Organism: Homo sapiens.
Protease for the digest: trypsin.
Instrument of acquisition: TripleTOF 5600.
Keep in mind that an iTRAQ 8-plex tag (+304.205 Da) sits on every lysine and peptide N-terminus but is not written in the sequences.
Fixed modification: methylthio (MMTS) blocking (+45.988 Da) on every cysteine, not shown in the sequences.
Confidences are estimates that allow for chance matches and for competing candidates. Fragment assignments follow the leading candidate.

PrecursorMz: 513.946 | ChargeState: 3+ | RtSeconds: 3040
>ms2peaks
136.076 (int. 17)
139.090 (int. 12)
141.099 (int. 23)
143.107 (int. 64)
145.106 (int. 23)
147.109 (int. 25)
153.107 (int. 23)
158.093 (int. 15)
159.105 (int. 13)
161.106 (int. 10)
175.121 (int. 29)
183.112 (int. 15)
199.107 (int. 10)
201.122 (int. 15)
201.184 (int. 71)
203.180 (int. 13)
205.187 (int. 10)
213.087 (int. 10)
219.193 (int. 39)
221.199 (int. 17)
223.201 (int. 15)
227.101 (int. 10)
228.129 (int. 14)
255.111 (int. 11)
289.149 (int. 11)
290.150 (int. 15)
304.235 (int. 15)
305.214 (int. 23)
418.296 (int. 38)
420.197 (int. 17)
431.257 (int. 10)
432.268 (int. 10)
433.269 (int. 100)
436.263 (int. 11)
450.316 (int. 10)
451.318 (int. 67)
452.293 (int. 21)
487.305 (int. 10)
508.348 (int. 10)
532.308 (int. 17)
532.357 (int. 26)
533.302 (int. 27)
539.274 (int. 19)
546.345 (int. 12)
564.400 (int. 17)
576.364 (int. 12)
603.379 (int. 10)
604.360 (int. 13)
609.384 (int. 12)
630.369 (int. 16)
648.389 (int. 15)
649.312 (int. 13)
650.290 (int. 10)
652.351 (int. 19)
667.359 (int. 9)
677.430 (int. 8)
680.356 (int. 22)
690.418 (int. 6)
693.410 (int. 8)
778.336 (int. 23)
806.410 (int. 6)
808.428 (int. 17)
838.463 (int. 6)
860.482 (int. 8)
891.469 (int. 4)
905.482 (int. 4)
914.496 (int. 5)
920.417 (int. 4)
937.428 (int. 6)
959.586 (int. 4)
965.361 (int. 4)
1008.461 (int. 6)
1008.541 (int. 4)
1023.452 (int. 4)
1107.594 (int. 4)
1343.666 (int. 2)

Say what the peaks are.
- 175.121: y1
- 420.197: y3
- 680.356: y5
- 808.428: y6
- 433.269: b1
- 603.379: b3
- 860.482: b5
- 158.093: y1-NH3
- 920.417: y7-NH3
- 305.214: tag ion

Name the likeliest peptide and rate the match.
  QVAEQFLNMR	0.99